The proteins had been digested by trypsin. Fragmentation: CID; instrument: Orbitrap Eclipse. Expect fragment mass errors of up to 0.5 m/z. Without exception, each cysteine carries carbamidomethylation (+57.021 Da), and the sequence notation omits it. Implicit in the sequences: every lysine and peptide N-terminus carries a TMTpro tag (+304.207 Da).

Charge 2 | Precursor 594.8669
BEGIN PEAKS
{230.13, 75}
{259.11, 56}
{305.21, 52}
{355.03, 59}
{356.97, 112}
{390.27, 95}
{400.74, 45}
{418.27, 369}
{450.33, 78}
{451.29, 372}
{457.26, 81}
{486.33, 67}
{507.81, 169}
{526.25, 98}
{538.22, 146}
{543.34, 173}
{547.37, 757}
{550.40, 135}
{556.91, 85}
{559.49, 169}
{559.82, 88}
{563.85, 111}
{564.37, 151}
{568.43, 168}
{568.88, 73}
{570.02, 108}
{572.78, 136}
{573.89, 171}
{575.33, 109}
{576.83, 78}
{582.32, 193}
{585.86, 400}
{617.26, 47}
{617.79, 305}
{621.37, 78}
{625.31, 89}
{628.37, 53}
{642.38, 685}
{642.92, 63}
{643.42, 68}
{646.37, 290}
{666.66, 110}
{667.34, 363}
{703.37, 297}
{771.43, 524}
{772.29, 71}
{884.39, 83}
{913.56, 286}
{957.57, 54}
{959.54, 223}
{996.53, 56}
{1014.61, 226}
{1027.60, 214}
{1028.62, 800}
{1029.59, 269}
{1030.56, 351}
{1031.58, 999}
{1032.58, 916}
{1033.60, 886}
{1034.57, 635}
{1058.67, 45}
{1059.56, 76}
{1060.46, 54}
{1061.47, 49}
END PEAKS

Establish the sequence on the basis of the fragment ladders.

Precursor at m/z 594.8669 and 2+, hence neutral mass 1187.719 Da.

We read the y series from the C-terminus, starting from water plus a proton (19.018):
y ion 486.33: +467.31 = a stretch of undetermined residues
y ion 543.34: +57.01 = G
y ion 642.38: +99.04 = V
y ion 771.43: +129.05 = E
Last y ion to whole peptide (MH+): 417.30 = L/I with the terminal +304.21

The b ladder begins at 1.007 (a proton) and is read from the N-terminus:
b1 418.27: +417.26 = L/I with the terminal +304.21
b2 547.37: +129.10 = E
b3 646.37: +99.00 = V
b4 703.37: +57.00 = G
b6 913.56: +210.19 = a mass that would fit L/I + P
b7 1014.61: +101.05 = T
From: last b ion; to: whole peptide (MH+ - H2O); difference: 156.11 = R

Together the steps give LEVG[210.19 Da]TR, with each open stretch written as its mass. Leu and Ile weigh the same, so both are written L.

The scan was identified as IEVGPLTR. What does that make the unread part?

210.19 = PL (calculated 210.137)
Calculated mass 1187.720 Da; observed 1187.719 Da.

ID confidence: very strong
Labelled peaks:
ion	m/z
y2-NH3	259.11
a1	390.27
b1	418.27
y4	486.33
y5-NH3	526.25
y5	543.34
b2	547.37
prec-H2O++	585.86
b3-H2O	628.37
y6	642.38
b3	646.37
b4	703.37
y7	771.43
y7 isotope	772.29
b6	913.56
b7-H2O	996.53
b7	1014.61